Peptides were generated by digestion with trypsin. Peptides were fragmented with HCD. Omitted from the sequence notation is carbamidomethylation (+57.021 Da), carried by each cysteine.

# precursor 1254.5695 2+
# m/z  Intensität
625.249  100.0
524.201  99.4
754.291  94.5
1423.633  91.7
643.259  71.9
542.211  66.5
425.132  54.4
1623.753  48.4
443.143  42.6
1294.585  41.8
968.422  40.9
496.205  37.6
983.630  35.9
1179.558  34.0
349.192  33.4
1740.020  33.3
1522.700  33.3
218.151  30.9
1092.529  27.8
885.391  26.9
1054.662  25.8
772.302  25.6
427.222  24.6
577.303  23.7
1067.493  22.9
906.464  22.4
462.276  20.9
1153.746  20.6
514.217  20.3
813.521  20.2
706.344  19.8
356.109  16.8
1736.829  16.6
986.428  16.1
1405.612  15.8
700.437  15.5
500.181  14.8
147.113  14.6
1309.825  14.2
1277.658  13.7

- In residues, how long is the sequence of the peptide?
  23 residues.

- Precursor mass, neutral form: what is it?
  It is 2507.124 Da, since (m/z − 1.00728) × 2 gives that value.

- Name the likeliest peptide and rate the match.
  [Gln->pyro-Glu]-QEDSVTELTVEDSGESLEDLMAK
Est. probability: 99%

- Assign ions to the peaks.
  147.113  y1
218.151  y2
349.192  y3
356.109  b3
425.132  b4-H2O
443.143  b4
462.276  y4
514.217  a5
524.201  b5-H2O
542.211  b5
577.303  y5
625.249  b6-H2O
643.259  b6
706.344  y6
754.291  b7-H2O
772.302  b7
885.391  b8
906.464  y8
968.422  b9-H2O
986.428  b9
1067.493  b10-H2O
1092.529  y10
1179.558  y11
1294.585  y12
1405.612  y13-H2O
1423.633  y13
1522.700  y14
1623.753  y15
1736.829  y16

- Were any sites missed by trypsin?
  None were missed.

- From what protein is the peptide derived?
  Ubiquitin-like modifier-activating enzyme 5 (UBA5, Q9GZZ9), residues 378 to 400.